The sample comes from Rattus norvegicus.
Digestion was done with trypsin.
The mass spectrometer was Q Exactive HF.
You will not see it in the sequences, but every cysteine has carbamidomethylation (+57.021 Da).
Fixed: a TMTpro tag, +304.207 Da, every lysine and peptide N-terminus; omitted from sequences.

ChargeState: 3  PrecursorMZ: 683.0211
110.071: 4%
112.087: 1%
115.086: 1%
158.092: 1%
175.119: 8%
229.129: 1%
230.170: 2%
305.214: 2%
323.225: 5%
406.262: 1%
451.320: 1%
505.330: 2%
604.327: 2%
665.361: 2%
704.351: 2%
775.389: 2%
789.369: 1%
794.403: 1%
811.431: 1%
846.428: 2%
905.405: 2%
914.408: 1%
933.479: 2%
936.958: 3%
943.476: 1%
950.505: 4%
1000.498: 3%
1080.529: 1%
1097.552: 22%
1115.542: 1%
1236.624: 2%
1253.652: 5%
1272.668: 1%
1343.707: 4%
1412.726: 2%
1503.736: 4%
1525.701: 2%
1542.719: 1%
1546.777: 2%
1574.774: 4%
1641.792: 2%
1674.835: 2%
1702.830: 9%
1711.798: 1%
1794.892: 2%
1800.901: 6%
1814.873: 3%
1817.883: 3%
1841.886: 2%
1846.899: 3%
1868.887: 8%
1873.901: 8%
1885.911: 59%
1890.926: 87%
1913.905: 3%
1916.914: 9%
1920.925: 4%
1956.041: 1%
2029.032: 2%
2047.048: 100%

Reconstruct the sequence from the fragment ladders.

Precursor at m/z 683.0211 and 3+, hence neutral mass 2046.041 Da.

y ions: C-terminus first, starting mass water plus a proton (19.018):
y1 175.119: +156.101 = R
y? 704.351: +529.232 = residues left unassigned
y? 775.389: +71.038 = A
y? 846.428: +71.039 = A
y? 943.476: +97.048 = P
y? 1000.498: +57.022 = G
y? 1097.552: +97.054 = P
y? 1253.652: +156.100 = R
y? 1542.719: +289.067 = possibly C(+57.02) + E (order not shown)
y? 1641.792: +99.073 = V
Whole peptide (MH+) minus the last y ion: 405.26 = T with the terminal +304.21

b ions in order from the N-terminus, measured from a proton (1.007):
b1 406.262: +405.255 = T with the terminal +304.21
b2 505.330: +99.068 = V
b3 665.361: +160.031 = C(+57.02)
b4 794.403: +129.042 = E
b5 950.505: +156.102 = R
b? 1272.668: +322.163 = residues left unassigned
b? 1343.707: +71.039 = A
b? 1503.736: +160.029 = C(+57.02)
b? 1574.774: +71.038 = A
b? 1702.830: +128.056 = Q
Beyond the last b ion, up to the whole peptide (MH+, less water): 326.21 = residues left unassigned

From b 1702.830, y 175.119 and the neutral mass: 170.11 = possibly A + V, or G + L/I (order not shown)

Reading, N- to C-terminus: TVCERPGPAACAQ<170.11>R (unresolved stretches are given as masses).

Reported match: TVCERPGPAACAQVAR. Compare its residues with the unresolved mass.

170.11 Da is VA, whose residues add up to 170.106.
Total: 2046.042 Da calculated, 2046.041 Da from the precursor.

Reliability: almost certain, 99%
Ion assignments: 112.087 = R-NH3 immonium; 158.092 = y(1)-NH3; 175.119 = y(1); 229.129 = y(2)-NH3; 305.214 = intact tag; 406.262 = b(1); 505.330 = b(2); 665.361 = b(3); 704.351 = y(6); 775.389 = y(7); 794.403 = b(4); 846.428 = y(8); 933.479 = b(5)-NH3; 943.476 = y(9); 950.505 = b(5); 1000.498 = y(10); 1080.529 = y(11)-NH3; 1097.552 = y(11); 1236.624 = y(12)-NH3; 1253.652 = y(12); 1272.668 = b(9); 1343.707 = b(10); 1503.736 = b(11); 1525.701 = y(14)-NH3; 1542.719 = y(14); 1546.777 = a(12); 1574.774 = b(12); 1641.792 = y(15); 1674.835 = a(13); 1702.830 = b(13); 2047.048 = p